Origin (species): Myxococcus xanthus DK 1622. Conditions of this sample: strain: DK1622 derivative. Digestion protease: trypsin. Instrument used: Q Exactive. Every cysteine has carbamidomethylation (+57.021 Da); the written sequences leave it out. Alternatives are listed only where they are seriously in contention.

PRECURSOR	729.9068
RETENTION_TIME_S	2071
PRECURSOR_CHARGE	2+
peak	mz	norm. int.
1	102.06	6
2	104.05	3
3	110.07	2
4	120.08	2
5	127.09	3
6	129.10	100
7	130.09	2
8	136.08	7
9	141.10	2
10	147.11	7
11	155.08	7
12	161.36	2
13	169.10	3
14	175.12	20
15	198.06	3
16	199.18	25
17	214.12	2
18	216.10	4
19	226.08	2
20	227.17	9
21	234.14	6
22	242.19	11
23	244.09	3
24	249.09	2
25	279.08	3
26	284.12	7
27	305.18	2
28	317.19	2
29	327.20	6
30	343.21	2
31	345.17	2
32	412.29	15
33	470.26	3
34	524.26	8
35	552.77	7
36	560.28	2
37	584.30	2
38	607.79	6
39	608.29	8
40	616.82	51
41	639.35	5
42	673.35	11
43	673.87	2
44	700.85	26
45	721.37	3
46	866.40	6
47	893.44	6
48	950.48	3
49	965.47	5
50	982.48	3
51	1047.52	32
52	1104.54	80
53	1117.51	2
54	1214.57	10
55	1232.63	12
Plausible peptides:
- ILKGPGYGLNEAAR [firm]
Calculated monoisotopic mass: 1457.7991 Da
Mass error: -0.0 ppm
Explained intensity: 57%
Backbone bonds with an ion: 9 of 13
Measured neutral mass: 1457.799 Da
Peak assignments: imm(E) (102.06), int GP-CO (127.09), imm(Y) (136.08), int GP (155.08), y(1)+ (175.12), a(2)+ (199.18), int NE-CO (216.10), int NE-H2O (226.08), b(2)+ (227.17), int LK (242.19), int NE (244.09), y(3)+ (317.19), b(4)+ (412.29), y(10)++ (524.26), y(11)++ (552.77), y(5)+ (560.28), y(12)++ (616.82), y(6)+ (673.35), y(8)+ (893.44), y(9)+ (950.48), y(10)+ (1047.52), y(11)+ (1104.54), y(12)+ (1232.63)